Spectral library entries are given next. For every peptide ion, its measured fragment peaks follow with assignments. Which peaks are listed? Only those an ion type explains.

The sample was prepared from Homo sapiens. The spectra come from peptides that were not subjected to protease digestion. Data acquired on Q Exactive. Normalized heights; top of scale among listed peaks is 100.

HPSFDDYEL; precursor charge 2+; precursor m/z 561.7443
132.102; 56 <y(1)>
136.076; 79 <immonium Y>
235.119; 75 <b(2)>
243.134; 46 <y(2)-H2O>
261.145; 3 <y(2)>
265.119; 3 <internal-YE-CO>
293.113; 7 <internal-YE>
304.140; 6 <b(3)-H2O>
322.151; 4 <b(3)>
447.188; 12 <internal-PSFD>
451.210; 2 <b(4)-H2O>
465.162; 3 <internal-SFDD>
469.220; 5 <b(4)>
566.235; 8 <b(5)-H2O>
584.247; 8 <b(5)>
681.260; 64 <b(6)-H2O>
699.275; 100 <b(6)>
725.274; 6 <internal-PSFDDY>
834.344; 41 <a(7)>
844.324; 39 <b(7)-H2O>
862.336; 97 <b(7)>
963.383; 15 <a(8)>
973.366; 43 <b(8)-H2O>
991.376; 52 <b(8)>
How sure: 99%

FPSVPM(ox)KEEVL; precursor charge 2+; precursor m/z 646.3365
132.102; 6 <y(1)>
217.134; 32 <a(2)>
231.171; 7 <y(2)>
245.129; 31 <b(2)>
266.150; 12 <internal-PSV-H2O>
284.160; 13 <internal-PSV>
314.150; 24 <b(3)-H2O>
332.160; 21 <b(3)>
373.188; 9 <internal-PM(ox)K>
403.234; 17 <a(4)>
413.219; 25 <b(4)-H2O>
431.226; 23 <b(4)>
486.255; 5 <internal-KEEV>
502.232; 7 <internal-PM(ox)KE>
531.252; 5 <b(9)^2>
617.351; 7 <y(5)>
631.277; 23 <internal-PM(ox)KEE>
675.316; 6 <b(6)>
730.344; 51 <internal-PM(ox)KEEV>
797.438; 35 <y(7)-CH4SO>
843.426; 6 <y(7)-H2O>
861.438; 100 <y(7)>
960.500; 7 <y(8)>
1047.551; 41 <y(9)>
1061.491; 17 <b(9)>
1144.590; 35 <y(10)>
How sure: 99%